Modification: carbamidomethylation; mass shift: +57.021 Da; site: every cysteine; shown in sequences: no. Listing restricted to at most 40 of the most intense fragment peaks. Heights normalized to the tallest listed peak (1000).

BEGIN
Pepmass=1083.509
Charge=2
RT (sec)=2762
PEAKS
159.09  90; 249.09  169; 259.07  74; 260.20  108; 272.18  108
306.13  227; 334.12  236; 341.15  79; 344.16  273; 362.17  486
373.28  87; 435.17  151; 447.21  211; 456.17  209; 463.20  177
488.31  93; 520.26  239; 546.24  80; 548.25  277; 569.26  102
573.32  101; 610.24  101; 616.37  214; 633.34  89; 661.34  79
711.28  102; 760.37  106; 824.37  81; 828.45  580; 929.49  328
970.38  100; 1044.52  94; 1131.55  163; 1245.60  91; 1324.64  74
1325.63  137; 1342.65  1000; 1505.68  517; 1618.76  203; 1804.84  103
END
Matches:
1) LTM[Oxidation]WIM[Dioxidation]PNSDTPDQDLLK, 0.90
Formula: C93H148N22O33S2 | Share of listed intensity explained: 93% | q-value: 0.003 | Stretches of unproven order: L1-M3, P12-D13, L17-K18
Explained peaks:
m/z 1342.65: y12
m/z 828.45: y7
m/z 1505.68: y13
m/z 362.17: b3
m/z 929.49: y8
m/z 548.25: b4
m/z 344.16: b3-H2O
m/z 520.26: a4
m/z 334.12: int M[Oxidation]W
m/z 306.13: int M[Oxidation]W-CO
m/z 616.37: y5
m/z 447.21: int M[Oxidation]WI
m/z 456.17: int PDQD
m/z 1618.76: y14
m/z 463.20: int WIM[Dioxidation]
m/z 249.09: int TM[Oxidation]
m/z 1131.55: y10
m/z 435.17: int TM[Oxidation]W
m/z 1325.63: y12-NH3
m/z 260.20: y2
m/z 760.37: b6-CH4SO
m/z 1804.84: y15
m/z 569.26: int PDQDL
m/z 610.24: int M[Oxidation]WIM[Dioxidation]
m/z 1044.52: y9
m/z 488.31: y4
m/z 1245.60: y11
m/z 159.09: Imm-W
m/z 633.34: a5
m/z 373.28: y3
m/z 824.37: b6
m/z 661.34: b5
m/z 341.15: int PDQ
m/z 1324.64: y12-H2O

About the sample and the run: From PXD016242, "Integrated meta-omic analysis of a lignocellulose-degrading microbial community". The protease here was trypsin. Mass spectrometer Q Exactive, fragmentation HCD.